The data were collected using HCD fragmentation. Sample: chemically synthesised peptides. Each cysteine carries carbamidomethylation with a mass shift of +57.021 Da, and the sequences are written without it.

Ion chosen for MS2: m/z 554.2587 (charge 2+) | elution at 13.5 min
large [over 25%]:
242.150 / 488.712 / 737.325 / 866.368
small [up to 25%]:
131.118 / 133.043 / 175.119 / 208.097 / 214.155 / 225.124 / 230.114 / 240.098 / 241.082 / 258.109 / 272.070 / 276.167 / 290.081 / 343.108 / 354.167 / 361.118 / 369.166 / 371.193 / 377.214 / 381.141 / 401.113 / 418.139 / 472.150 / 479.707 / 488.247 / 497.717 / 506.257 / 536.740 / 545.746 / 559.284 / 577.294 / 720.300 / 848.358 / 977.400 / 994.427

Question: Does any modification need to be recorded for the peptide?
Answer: The answer is no.

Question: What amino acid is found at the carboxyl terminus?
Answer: The residue is arginine (R).

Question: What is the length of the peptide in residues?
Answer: Number of residues: 9.

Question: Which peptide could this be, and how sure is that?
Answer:
  IQECAETTR 99%

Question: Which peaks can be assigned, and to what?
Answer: 133.043 Imm-C(cam); 175.119 y1+; 214.155 a2+; 225.124 b2-NH3+; 230.114 int. QE-CO; 240.098 int. QE-H2O; 242.150 b2+; 258.109 int. QE; 272.070 int. EC-H2O; 276.167 y2+; 290.081 int. EC; 343.108 int. ECA-H2O; 354.167 b3-NH3+; 361.118 int. ECA; 369.166 y6++; 371.193 b3+; 377.214 y3+; 418.139 int. QEC; 488.247 y4-H2O+; 488.712 y8-H2O++; 497.717 y8++; 506.257 y4+; 545.746 precursor-NH3++; 559.284 y5-H2O+; 577.294 y5+; 720.300 y6-NH3+; 737.325 y6+; 848.358 y7-H2O+; 866.368 y7+; 977.400 y8-NH3+; 994.427 y8+